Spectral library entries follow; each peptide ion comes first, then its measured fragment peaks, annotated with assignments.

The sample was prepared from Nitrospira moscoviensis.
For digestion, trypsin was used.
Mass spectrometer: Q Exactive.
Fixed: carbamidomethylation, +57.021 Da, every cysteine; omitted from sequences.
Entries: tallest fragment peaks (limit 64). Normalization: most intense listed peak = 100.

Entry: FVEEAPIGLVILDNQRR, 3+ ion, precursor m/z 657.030
219.148, 100.0 (a(2))
175.118, 65.0 (y(1))
861.973, 57.6 (y(15)^2)
157.133, 56.2
185.128, 54.8
697.413, 44.9 (y(12)^2)
733.433, 34.3 (y(13)^2 isotope)
247.143, 31.0 (b(2))
183.148, 29.2 (int PI-CO)
732.930, 29.2 (y(13)^2)
573.320, 29.0 (y(4))
136.075, 28.8
143.117, 24.2 (int IG-CO)
171.111, 22.6 (int IG)
797.454, 21.5 (y(14)^2)
789.443, 19.2
592.349, 18.8 (y(10)^2)
199.180, 18.4 (int IL-CO)
475.261, 18.3
1032.532, 17.0
575.317, 15.5
201.122, 14.7
996.546, 14.1 (y(8)-NH3)
347.203, 13.6
852.965, 13.4 (y(15)-H2O^2)
909.968, 12.6
214.117, 12.2
1160.617, 12.1
788.959, 11.8
147.112, 11.6
1031.997, 11.4
159.090, 11.2
158.091, 11.1 (y(1)-NH3)
211.143, 11.0 (int PI)
735.411, 11.0
244.092, 10.3
784.398, 10.2 (y(6)-NH3)
446.273, 10.2
480.314, 10.0 (int PIGLV)
175.088, 9.6
242.149, 9.5
688.392, 9.5
227.174, 9.4 (int IL)
215.138, 9.4
268.165, 9.3 (int PIG)
733.317, 9.0
381.249, 8.9 (int PIGL)
298.211, 8.8
676.766, 8.6
883.400, 8.6
231.096, 8.5 (int EE-CO)
169.096, 8.5 (int AP)
187.142, 8.4
588.940, 8.3
686.349, 8.2
897.493, 8.2 (y(7)-NH3)
641.330, 8.1
911.506, 7.9 (y(16)^2)
212.101, 7.9
171.147, 7.9
259.091, 7.8 (int EE)
599.715, 7.8
272.171, 7.5
270.180, 7.5 (int GLV)
ID confidence: near certain

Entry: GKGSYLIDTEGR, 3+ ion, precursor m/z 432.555
136.075, 100.0 (imm Y)
276.165, 93.8
175.118, 67.9 (y(1))
173.128, 62.8
342.148, 61.9
120.080, 58.5
129.102, 50.2
110.071, 38.1
548.777, 36.4
272.171, 34.0
98.984, 27.8
577.254, 27.1 (y(5))
109.101, 25.5
391.194, 23.7
115.086, 22.0
462.228, 20.7 (y(4))
230.059, 19.7
113.096, 19.0
158.091, 18.7 (y(1)-NH3)
147.112, 18.3
101.071, 18.2
232.140, 17.6 (y(2))
112.087, 16.7 (imm R-NH3)
274.185, 16.1
201.123, 15.3
102.055, 15.2 (imm E)
207.112, 14.2
187.143, 14.0
284.192, 13.8
198.086, 13.7
130.065, 13.2
130.086, 13.2
143.117, 12.2
312.136, 12.0
606.317, 12.0 (b(6))
183.148, 11.3
797.378, 11.2
159.091, 11.1
112.075, 10.9
170.059, 10.6
241.147, 10.6
461.248, 10.2
594.366, 10.1
255.181, 9.4
566.376, 9.1
283.690, 9.1
173.091, 9.1
290.143, 8.8
490.229, 8.6
554.256, 8.4
361.181, 8.2 (y(3))
215.139, 8.0
290.113, 7.8
251.102, 7.5
423.233, 7.4
197.127, 7.3
384.231, 7.2
340.153, 7.1
111.117, 7.0
116.070, 7.0
765.388, 6.9
253.165, 6.8
324.138, 6.8
423.695, 6.7
ID confidence: near certain

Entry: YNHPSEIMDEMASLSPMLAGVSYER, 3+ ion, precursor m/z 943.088
1122.556, 100.0 (y(10))
865.451, 63.4
1209.588, 57.3 (y(11))
357.175, 38.7
710.346, 35.3 (y(6))
369.223, 35.0
201.122, 29.5
781.379, 28.5 (y(7))
894.466, 23.7 (y(8))
1216.482, 22.0 (b(10))
1094.499, 21.4
1118.527, 21.4
1077.532, 18.5
981.451, 18.3
229.118, 18.0
229.099, 16.0
554.253, 14.8 (y(4))
352.197, 14.5
1093.991, 13.7
1085.490, 12.6
574.318, 12.6
1178.556, 12.4
875.405, 12.2
211.143, 12.1
223.106, 12.0
867.433, 11.8
861.412, 11.7
245.075, 11.7
841.379, 11.3 (b(7))
415.171, 11.0 (b(3))
1186.051, 11.0
762.370, 10.6
1086.511, 10.4
376.116, 10.3 (int MDE)
1322.656, 10.2 (y(12))
201.105, 10.2
986.524, 9.7
226.117, 9.7
1487.582, 9.6 (b(13)-H2O)
972.422, 9.6 (b(8))
1409.693, 9.6 (y(13))
1025.507, 9.5 (y(9))
1087.447, 9.1 (b(9))
299.170, 9.1
339.166, 8.8
889.433, 8.8
228.133, 8.7 (int AGV)
352.150, 8.5
197.127, 8.2
410.203, 8.0
1058.558, 8.0
334.138, 7.7
527.280, 7.6
1084.993, 7.6
247.073, 7.5
200.139, 7.4
217.134, 7.3
1177.550, 7.3
803.404, 7.2
240.097, 7.2
258.109, 7.1
456.249, 7.1
261.156, 7.1
283.139, 7.1
ID confidence: near certain

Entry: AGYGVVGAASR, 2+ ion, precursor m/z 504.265
136.075, 100.0 (imm Y)
129.102, 71.2 (int GV-CO)
157.096, 64.7 (int GV)
560.312, 62.5 (y(6))
461.244, 56.2 (y(5))
101.071, 40.3 (a(2))
205.100, 38.9
716.401, 35.2 (y(8))
72.081, 33.5 (imm V)
175.118, 29.7 (y(1))
86.097, 27.6
84.081, 27.5
70.065, 19.7
530.274, 17.7
104.053, 16.1
529.272, 14.0 (b(6)-H2O)
221.090, 14.0 (int GY)
204.133, 13.8
207.112, 13.6
532.308, 12.8
84.045, 12.8
72.436, 12.8
349.149, 12.5 (b(4))
659.375, 12.5 (y(7))
332.192, 11.8
420.220, 11.7
167.055, 10.9
418.991, 10.8
645.390, 10.4
183.113, 9.9
315.166, 9.2
110.071, 9.2
120.081, 9.1
147.112, 8.8
756.422, 8.4
74.061, 8.2
346.176, 8.1
643.354, 7.9
431.259, 7.8
112.087, 7.5 (imm R-NH3)
278.112, 7.4 (int GYG)
303.176, 7.3
320.160, 7.2 (int YGV)
314.182, 7.2
129.066, 7.1 (b(2))
300.062, 7.1
233.094, 6.9
299.061, 6.9
228.134, 6.8 (int VGA)
316.162, 6.5 (y(3)-NH3)
404.224, 6.1 (y(4))
642.353, 5.9 (y(7)-NH3)
91.058, 5.9
333.186, 5.8 (y(3))
193.097, 5.4 (int GY-CO)
275.139, 5.2
378.723, 5.1
173.127, 5.0
130.086, 5.0
321.156, 5.0 (a(4))
260.105, 5.0
292.129, 4.9 (b(3))
197.128, 4.9
113.071, 4.8
ID confidence: near certain

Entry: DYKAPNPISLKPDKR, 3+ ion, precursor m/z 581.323
129.102, 100.0
303.212, 95.3 (y(2))
843.499, 39.1 (y(7))
251.101, 33.9 (a(2))
689.322, 25.4 (b(6))
175.118, 25.3 (y(1))
515.291, 21.3 (y(4))
527.322, 19.6 (y(9)^2)
1053.634, 17.9 (y(9))
212.102, 17.9 (int PN)
478.228, 17.0 (b(4))
632.869, 14.9 (y(11)^2)
272.123, 13.2
691.352, 13.1
790.419, 11.8
183.149, 11.8 (int PI-CO)
668.388, 10.6 (y(12)^2)
643.388, 9.6 (y(5))
578.267, 9.5
244.164, 9.1
136.074, 9.1 (imm Y)
143.080, 8.4
422.249, 7.6 (y(7)^2)
756.469, 6.1 (y(6))
460.219, 6.0 (b(4)-H2O)
672.292, 6.0 (b(6)-NH3)
371.190, 6.0
732.435, 5.2 (y(13)^2)
948.431, 5.1
155.117, 4.8
211.143, 4.8 (int PI)
298.176, 4.8 (int PIS)
962.525, 4.7
279.095, 4.7 (b(2))
584.344, 4.6 (y(10)^2)
957.591, 4.3 (y(8) isotope)
283.140, 4.3 (int APN)
341.181, 4.0 (int KPD)
956.587, 4.0 (y(8))
280.164, 4.0 (int PIS-H2O)
1033.556, 3.9
167.080, 3.6
751.435, 3.6
821.486, 3.6
184.107, 3.5 (int PN-CO)
389.180, 3.5 (b(3)-H2O)
488.626, 3.5 (y(13)^3)
1167.682, 3.2 (y(10))
391.196, 3.2
292.162, 3.2 (int YK)
147.111, 3.1
201.122, 3.0 (int IS)
141.101, 2.9
543.250, 2.9
343.196, 2.9
345.667, 2.9
604.353, 2.8
233.089, 2.7
228.133, 2.7
393.688, 2.7 (b(7)^2)
470.260, 2.7
309.154, 2.7 (int PNP)
153.596, 2.6
345.161, 2.6 (b(6)^2)
ID confidence: near certain

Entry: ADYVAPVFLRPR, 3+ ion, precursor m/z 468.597
136.075, 100.0 (imm Y)
442.774, 56.8 (y(7)^2)
510.265, 55.2
478.293, 55.1 (y(8)^2)
101.071, 41.5
527.827, 24.6 (y(9)^2)
235.143, 24.3 (int YV-CO)
141.065, 22.6
283.138, 21.2
371.226, 19.4
242.149, 17.1
623.349, 15.5
507.253, 15.0
751.405, 14.1
169.133, 13.1 (int PV-CO)
255.635, 12.8
394.170, 12.6
159.076, 12.2 (a(2))
187.070, 12.2 (b(2))
226.117, 12.1
609.359, 11.8 (y(10)^2)
228.133, 11.1
671.396, 10.9 (y(5)-NH3)
734.384, 10.7
263.138, 10.4 (int YV)
133.085, 9.8
197.127, 9.7 (int PV)
524.275, 9.7
493.238, 9.6
396.225, 9.5
884.537, 8.9 (y(7))
175.118, 8.8 (y(1))
129.065, 8.8
289.666, 8.7
688.423, 8.4 (y(5))
312.178, 8.3
251.101, 8.0 (int DY-CO)
606.321, 7.9
130.065, 7.1
177.112, 7.0
434.263, 6.9 (y(7)-NH3^2)
169.096, 6.9 (int AP)
117.102, 6.7
272.171, 6.5 (y(2))
399.235, 6.5
129.102, 6.1
131.117, 6.0
141.102, 5.8 (int AP-CO)
143.117, 5.7
115.086, 5.7
867.515, 5.4 (y(7)-NH3)
110.071, 5.2
241.638, 5.1
640.375, 5.0
733.394, 4.9
595.350, 4.7
279.096, 4.5 (int DY)
350.132, 4.5 (b(3))
120.080, 4.3 (imm F)
211.107, 4.3
787.483, 4.3 (y(6))
955.568, 4.3
339.202, 4.2
479.248, 4.1
ID confidence: near certain